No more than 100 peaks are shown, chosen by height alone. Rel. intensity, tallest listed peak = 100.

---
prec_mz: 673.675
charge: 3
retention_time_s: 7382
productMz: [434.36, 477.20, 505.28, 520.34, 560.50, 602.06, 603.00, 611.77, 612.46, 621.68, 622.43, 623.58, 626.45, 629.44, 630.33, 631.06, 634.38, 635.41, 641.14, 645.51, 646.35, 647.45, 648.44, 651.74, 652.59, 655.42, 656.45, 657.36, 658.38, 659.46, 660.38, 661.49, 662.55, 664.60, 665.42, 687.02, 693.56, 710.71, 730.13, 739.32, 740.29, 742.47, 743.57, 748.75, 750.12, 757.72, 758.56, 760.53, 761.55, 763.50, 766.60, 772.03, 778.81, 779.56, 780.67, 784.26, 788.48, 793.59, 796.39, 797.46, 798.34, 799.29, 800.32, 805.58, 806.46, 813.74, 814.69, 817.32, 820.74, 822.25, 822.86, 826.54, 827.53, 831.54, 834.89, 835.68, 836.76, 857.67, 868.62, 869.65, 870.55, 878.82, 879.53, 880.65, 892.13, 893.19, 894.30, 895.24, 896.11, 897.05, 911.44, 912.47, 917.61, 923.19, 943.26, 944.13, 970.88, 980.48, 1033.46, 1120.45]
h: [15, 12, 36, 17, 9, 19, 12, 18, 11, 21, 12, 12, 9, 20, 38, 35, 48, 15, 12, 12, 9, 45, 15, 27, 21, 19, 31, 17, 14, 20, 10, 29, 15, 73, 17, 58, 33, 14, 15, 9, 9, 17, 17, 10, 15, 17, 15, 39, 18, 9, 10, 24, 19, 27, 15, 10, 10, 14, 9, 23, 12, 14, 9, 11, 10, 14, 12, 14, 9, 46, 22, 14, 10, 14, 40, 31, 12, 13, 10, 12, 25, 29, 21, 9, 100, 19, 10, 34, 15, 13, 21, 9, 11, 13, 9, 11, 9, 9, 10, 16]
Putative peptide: YVLTGLLGYQNYEAQMR
Certainty: 99%
Next best: none found
Mods: none
Formula: C91H139N23O27S
Backbone bonds with an ion: 14 of 16
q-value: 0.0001
Measured neutral mass: 2018.003 Da
Order not fixed by the main ion series: Y1-L3
Annotation:
434.36,y3
505.28,y4
634.38,y5
797.46,y6
911.44,y7
520.34,y8(2+)
602.06,y9(2+)
630.33,y10(2+)
687.02,y11(2+)
743.57,y12(2+)
772.03,y13(2+)
822.25,y14(2+)
647.45,b6
760.53,b7
693.56,b12(2+)
793.59,b14(2+)
857.67,b15(2+)
923.19,b16(2+)
629.44,b6-H2O
742.47,b7-H2O
635.41,y5 M+1
648.44,b6 M+1
761.55,b7 M+1
798.34,y6 M+1
912.47,y7 M+1

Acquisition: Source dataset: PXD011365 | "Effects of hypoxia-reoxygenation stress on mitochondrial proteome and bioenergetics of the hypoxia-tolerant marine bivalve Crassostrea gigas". Source species: Magallana gigas. Sample details: material: gill mitochondria; extract: phosphoprotein-enriched mitochondrial proteins. The proteins were cleaved with trypsin. Fragmented by CID. Low-resolution MS/MS; allow 0.5 m/z on fragment masses.